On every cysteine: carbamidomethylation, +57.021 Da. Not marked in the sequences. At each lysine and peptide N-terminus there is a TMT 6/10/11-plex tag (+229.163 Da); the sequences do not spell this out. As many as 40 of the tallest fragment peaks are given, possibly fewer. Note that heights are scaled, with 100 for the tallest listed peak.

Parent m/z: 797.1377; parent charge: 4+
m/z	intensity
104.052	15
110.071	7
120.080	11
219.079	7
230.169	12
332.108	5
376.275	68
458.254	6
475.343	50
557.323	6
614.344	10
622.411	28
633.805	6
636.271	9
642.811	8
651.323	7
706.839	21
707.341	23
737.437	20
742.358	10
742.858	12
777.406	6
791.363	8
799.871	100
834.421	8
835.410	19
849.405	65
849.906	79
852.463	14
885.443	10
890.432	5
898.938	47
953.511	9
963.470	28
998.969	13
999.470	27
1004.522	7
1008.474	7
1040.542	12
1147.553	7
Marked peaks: 376.275 -> y1; 475.343 -> y2; 622.411 -> y3; 737.437 -> y4; 852.463 -> y5; 953.511 -> y6; 1040.542 -> y7; 458.254 -> b3; 557.323 -> b4; 614.344 -> b5; 777.406 -> b6; 834.421 -> b7; 963.470 -> b8; 1147.553 -> b10; 642.811 -> b11++; 706.839 -> b12++; 742.358 -> b13++; 799.871 -> b14++; 849.405 -> b15++; 898.938 -> b16++; 633.805 -> b11-H2O++; 791.363 -> b14-NH3++; 890.432 -> b16-NH3++; 998.969 -> b18-H2O++; 999.470 -> b18-NH3++; 219.079 -> internal MS; 332.108 -> internal TDD; 636.271 -> internal PSHQAD; 104.052 -> immonium M; 110.071 -> immonium H; 120.080 -> immonium F; 230.169 -> whole tag; 707.341 -> b12++ 13C; 742.858 -> b13++ 13C; 849.906 -> b15++ 13C
Likeliest peptide: GGNVGYGEPSHQADVVMSMSTDDFVK, 0.99
Mods: only the fixed ones | Mass error: +0.2 ppm | Explained intensity: 94% | Cleavages seen: 20 of 25 | Protein match: Hydroxysteroid dehydrogenase-like protein 2 (HSDL2, A0ABI7WWQ2) | Position in protein: 355-380 | Taxon: Felis catus

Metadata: The sample was sourced from Felis catus. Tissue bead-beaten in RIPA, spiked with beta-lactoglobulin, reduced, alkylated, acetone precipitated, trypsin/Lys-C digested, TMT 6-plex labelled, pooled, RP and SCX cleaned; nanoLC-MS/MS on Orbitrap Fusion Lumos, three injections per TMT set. Recorded for this sample: material: kidney cortex. Cleaved with trypsin. Source instrument: Orbitrap Fusion Lumos.